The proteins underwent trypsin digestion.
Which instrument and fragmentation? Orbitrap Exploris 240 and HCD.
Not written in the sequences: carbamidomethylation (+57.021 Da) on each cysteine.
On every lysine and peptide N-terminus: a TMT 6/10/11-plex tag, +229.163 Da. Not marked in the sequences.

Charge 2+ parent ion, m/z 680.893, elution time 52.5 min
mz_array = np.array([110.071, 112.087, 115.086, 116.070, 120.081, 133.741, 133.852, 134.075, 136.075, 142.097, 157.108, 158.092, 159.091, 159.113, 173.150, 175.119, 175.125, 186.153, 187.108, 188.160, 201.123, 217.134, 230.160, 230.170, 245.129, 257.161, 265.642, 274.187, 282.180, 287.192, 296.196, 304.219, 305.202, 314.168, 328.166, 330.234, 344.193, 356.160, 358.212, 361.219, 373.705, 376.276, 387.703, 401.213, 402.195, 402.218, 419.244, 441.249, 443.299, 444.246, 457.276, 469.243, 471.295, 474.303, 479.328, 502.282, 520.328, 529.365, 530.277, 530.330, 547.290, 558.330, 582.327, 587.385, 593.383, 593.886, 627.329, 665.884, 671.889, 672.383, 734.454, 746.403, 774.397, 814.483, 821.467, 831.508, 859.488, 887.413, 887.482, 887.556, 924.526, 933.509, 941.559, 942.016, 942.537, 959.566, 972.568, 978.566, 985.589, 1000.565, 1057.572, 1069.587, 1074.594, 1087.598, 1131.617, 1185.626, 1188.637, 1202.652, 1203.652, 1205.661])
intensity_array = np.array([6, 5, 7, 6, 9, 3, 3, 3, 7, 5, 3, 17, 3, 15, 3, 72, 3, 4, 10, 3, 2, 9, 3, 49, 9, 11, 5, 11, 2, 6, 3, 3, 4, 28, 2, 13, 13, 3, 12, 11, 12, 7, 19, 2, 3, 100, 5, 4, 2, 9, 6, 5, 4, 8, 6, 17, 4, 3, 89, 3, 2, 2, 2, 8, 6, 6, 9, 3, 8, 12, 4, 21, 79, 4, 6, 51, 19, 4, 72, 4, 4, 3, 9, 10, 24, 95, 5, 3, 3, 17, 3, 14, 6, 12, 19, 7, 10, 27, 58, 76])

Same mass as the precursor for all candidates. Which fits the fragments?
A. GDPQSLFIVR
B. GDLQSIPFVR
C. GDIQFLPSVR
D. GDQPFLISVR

Candidate D: GDQPFLISVR.

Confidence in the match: very high
Assignments: [(112.087, "R-17 immonium"), (120.081, "F immonium"), (157.108, "y_1-18"), (158.092, "y_1-17"), (159.113, "internal-SV-28"), (175.119, "y_1"), (187.108, "internal-SV"), (201.123, "internal-IS"), (217.134, "internal-PF-28"), (230.170, "whole tag"), (245.129, "internal-PF"), (257.161, "y_2-17"), (274.187, "y_2"), (287.192, "b_1"), (344.193, "y_3-17"), (358.212, "internal-PFL"), (361.219, "y_3"), (402.218, "b_2"), (457.276, "y_4-17"), (471.295, "internal-PFLI"), (474.303, "y_4"), (502.282, "a_3"), (530.277, "b_3"), (558.330, "internal-PFLIS"), (587.385, "y_5"), (627.329, "b_4"), (671.889, "precursor-18(2+)"), (672.383, "precursor-17(2+)"), (734.454, "y_6"), (746.403, "a_5"), (774.397, "b_5"), (814.483, "y_7-17"), (831.508, "y_7"), (859.488, "a_6"), (887.482, "b_6"), (941.559, "y_8-18"), (942.537, "y_8-17"), (959.566, "y_8"), (972.568, "a_7"), (1000.565, "b_7"), (1057.572, "y_9-17"), (1069.587, "b_8-18"), (1074.594, "y_9"), (1087.598, "b_8")]